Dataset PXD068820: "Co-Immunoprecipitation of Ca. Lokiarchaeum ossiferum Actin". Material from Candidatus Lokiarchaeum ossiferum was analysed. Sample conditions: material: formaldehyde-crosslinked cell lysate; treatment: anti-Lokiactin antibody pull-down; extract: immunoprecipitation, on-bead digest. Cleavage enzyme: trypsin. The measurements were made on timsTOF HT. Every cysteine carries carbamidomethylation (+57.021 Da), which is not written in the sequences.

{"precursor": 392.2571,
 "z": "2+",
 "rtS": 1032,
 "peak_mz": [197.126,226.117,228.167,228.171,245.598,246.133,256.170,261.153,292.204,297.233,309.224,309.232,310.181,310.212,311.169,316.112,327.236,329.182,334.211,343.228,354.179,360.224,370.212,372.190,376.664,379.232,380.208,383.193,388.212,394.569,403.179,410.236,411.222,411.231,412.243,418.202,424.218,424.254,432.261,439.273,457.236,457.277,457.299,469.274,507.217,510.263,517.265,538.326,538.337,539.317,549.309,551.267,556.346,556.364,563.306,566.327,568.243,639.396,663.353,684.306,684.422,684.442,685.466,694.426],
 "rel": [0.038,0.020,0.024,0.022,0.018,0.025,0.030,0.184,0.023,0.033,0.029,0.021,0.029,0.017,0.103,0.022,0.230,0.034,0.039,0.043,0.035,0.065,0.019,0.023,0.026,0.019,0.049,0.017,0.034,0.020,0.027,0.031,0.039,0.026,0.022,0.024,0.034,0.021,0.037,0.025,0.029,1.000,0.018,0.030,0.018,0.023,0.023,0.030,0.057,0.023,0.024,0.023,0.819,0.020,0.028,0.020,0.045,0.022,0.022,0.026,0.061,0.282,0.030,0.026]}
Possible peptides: {"VKVPVNK": 0.99}
Modifications: none | Share of listed intensity explained: 63% | Backbone bonds with an ion: 5 of 6 | Protein's organism: Candidatus Lokiarchaeum | Neutral mass: 782.500 Da
Identified fragments:
228.171  b2
261.153  y2
309.232  b3-H2O
310.212  b3-NH3
327.236  b3
334.211  y6-NH3²⁺
360.224  y3
457.277  y4
539.317  y5-NH3
556.346  y5
684.442  y6